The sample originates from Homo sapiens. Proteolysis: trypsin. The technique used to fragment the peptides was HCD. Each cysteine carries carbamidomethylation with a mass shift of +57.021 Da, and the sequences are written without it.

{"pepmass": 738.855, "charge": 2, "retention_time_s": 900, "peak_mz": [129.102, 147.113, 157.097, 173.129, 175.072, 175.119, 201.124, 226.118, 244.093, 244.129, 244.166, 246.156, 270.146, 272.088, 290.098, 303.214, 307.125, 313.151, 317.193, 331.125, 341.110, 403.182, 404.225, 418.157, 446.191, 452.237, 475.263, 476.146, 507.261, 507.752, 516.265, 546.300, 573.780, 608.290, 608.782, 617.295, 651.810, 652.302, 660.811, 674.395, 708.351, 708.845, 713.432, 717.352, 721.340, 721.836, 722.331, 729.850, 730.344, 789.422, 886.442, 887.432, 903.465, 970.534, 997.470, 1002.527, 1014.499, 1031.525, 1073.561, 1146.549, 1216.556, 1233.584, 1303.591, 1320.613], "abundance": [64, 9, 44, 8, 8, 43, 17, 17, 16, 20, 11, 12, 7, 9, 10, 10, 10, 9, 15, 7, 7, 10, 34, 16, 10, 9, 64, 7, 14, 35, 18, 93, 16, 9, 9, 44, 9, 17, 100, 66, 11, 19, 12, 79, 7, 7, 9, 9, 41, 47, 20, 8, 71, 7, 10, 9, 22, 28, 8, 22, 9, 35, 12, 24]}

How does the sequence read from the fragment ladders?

Neutral mass 1475.695 Da (precursor m/z 738.855, 2+).

y ions: C-terminus first, starting mass water plus a proton (19.018):
y1 175.119: +156.101 = R
y2 246.156: +71.037 = A
y3 317.193: +71.037 = A
y4 404.225: +87.032 = S
y5 475.263: +71.038 = A
y6 546.300: +71.037 = A
y7 674.395: +128.095 = K
y8 789.422: +115.027 = D
y9 903.465: +114.043 = N
y10 1031.525: +128.060 = Q
y11 1146.549: +115.024 = D
y12 1233.584: +87.035 = S
y13 1320.613: +87.029 = S
Subtracting the last y ion from MH+: 156.09 = a gap (could be R, or G + V, in either order)

b-ion ladder, read starting at the N-terminus, from a single proton (1.007):
b 157.097: +156.090 = a gap (could be R, or G + V, in either order)
b 244.129: +87.032 = S
b 446.191: +202.062 = a gap (could be A + M, or D + S, in either order)

These steps get as far as [156.090 Da]SSDQNDKAASAAR, leaving the gaps open.

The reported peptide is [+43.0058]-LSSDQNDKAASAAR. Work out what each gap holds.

The gap of 156.090 is [+43.0058]-L, calculated 156.090.
Whole peptide: calculated 1475.696 Da, measured 1475.695.

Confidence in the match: very strong, 99%
Matched peaks: 660.811 = y13++; 546.300 = y6; 903.465 = y9; 674.395 = y7; 129.102 = a1; 475.263 = y5; 789.422 = y8; 617.295 = y12++; 157.097 = b1; 175.119 = y1; 730.344 = prec-NH3++; 507.752 = y10-NH3++; 1233.584 = y12; 404.225 = y4; 1031.525 = y10; 1320.613 = y13; 1014.499 = y10-NH3; 1146.549 = y11; 244.129 = b2; 886.442 = y9-NH3; 516.265 = y10++; 652.302 = y13-NH3++; 226.118 = b2-H2O; 573.780 = y11++; 418.157 = SSDQ internal; 244.093 = DQ internal; 317.193 = y3; 507.261 = y10-H2O++; 246.156 = y2; 1303.591 = y13-NH3; 290.098 = SSD internal; 446.191 = b4; 272.088 = SSD-H2O internal; 608.782 = y12-NH3++; 313.151 = b3-H2O; 1216.556 = y12-NH3; 729.850 = prec-H2O++; 452.237 = y9++; 608.290 = y12-H2O++; 175.072 = SS internal; 331.125 = SDQ internal